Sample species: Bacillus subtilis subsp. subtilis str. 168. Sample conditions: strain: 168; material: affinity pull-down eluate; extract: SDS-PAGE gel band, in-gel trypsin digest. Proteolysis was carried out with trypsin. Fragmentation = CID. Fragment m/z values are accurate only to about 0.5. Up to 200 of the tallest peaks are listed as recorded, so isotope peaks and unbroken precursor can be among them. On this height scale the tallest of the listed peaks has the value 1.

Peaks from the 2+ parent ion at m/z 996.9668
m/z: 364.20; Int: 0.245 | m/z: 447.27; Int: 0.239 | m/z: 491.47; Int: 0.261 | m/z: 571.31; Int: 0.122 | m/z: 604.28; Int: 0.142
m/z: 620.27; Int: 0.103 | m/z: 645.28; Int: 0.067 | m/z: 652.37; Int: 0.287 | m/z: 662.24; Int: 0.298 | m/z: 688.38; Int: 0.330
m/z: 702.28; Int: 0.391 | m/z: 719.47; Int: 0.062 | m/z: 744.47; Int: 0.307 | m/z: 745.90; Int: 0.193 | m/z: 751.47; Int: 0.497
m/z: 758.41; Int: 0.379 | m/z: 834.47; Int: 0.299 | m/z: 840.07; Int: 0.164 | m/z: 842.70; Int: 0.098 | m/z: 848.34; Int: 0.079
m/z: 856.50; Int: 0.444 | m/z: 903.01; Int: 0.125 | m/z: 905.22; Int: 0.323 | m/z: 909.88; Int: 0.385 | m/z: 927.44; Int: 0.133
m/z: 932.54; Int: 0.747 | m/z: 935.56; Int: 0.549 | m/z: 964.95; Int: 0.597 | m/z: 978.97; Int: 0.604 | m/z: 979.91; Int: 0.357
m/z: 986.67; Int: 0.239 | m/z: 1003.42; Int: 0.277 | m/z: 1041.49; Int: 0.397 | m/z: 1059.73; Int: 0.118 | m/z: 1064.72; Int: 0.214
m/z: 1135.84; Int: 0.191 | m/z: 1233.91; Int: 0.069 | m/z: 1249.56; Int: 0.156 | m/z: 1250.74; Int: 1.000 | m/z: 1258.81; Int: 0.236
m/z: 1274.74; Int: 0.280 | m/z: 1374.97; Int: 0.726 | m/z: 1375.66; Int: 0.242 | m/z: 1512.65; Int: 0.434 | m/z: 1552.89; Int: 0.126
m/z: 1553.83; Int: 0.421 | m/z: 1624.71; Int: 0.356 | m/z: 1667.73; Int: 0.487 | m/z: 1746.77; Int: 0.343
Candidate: AQAVAGVM(+15.99)GGAESEVQEDTK - 90%
Calculated monoisotopic mass: 1991.9106 Da | Share of listed intensity explained: 14% | Backbone bonds with an ion: 8 of 19 | Protein: Phenylalanine--tRNA ligase beta subunit (pheT, P17922) | Protein's organism: Bacillus subtilis | Observed mass: 1991.919 Da
Ions assigned: 620.27 = y5; 719.47 = y6; 744.47 = b8; 848.34 = y7; 935.56 = y8; 1064.72 = y9; 1135.84 = y10; 1249.56 = y12; 1274.74 = b14; 1552.89 = y15